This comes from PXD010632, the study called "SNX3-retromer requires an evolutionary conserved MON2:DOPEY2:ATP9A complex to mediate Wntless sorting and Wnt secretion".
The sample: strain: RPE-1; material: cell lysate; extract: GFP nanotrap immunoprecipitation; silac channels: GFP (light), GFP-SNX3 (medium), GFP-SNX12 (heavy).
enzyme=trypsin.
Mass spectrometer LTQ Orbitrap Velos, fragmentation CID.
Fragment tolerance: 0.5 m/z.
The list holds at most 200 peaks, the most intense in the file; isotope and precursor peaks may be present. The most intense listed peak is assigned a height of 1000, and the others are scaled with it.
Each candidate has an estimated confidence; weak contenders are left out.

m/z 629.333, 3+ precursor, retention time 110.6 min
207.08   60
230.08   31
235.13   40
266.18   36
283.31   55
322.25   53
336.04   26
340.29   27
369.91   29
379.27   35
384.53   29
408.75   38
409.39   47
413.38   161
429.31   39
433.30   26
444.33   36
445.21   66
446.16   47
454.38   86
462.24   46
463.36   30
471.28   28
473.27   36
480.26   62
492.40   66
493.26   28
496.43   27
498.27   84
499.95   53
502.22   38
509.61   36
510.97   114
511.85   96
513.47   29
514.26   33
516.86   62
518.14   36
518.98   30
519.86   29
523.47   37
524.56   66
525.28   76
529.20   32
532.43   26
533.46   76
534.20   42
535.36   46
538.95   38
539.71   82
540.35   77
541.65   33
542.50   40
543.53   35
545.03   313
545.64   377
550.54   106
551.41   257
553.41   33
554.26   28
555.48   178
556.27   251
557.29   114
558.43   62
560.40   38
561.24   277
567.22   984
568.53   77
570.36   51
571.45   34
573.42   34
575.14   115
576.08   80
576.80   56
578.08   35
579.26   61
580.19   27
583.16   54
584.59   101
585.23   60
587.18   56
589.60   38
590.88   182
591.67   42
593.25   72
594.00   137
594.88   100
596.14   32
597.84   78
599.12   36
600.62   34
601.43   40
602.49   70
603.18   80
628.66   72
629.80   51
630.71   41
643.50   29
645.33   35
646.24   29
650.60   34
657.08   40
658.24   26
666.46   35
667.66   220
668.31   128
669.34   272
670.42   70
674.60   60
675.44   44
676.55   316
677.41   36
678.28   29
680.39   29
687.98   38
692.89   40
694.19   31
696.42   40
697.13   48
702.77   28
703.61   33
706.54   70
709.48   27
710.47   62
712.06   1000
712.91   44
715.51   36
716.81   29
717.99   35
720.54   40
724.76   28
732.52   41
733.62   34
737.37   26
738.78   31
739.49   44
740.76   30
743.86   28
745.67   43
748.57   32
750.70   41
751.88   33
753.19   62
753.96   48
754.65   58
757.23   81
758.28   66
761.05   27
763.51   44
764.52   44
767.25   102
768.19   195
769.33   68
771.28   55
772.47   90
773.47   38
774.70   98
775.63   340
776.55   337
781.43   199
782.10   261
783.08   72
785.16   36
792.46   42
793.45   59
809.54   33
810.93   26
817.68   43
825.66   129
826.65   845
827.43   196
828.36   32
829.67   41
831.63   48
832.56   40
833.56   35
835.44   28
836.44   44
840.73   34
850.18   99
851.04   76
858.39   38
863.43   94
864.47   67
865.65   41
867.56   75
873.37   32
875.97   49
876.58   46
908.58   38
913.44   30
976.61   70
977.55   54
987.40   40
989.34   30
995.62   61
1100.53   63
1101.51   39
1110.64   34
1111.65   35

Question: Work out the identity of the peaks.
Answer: 556.27: y4, 669.34: y5 +L, 768.19: y6 +V, 498.27: y9++ +GGL, 676.55: y12++ +QLD, 712.06: y13++ +A, 775.63: y14++ +Q, 826.65: y15++ +T, 235.13: b2 +SF, 863.43: y7-H2O or a8, 557.29: y4 isotope, 670.42: y5 isotope, 769.33: y6 isotope

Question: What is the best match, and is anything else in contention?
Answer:
* SFTQAQLDGGLVLFSHR(+10.01) [high, 99%]

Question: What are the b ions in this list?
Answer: b2.

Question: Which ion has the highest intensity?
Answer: Identity of m/z 712.06: y13++ - the last 13 residues (AQLDGGLVLFSHR), charge 2+.

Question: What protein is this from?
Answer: Chondroitin sulfate proteoglycan 4 (CSPG4, Q6UVK1), residues 1533 to 1549.

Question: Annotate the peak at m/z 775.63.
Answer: The ion observed at m/z 775.63 is y14++. It represents the last 14 residues (QAQLDGGLVLFSHR), charge 2+.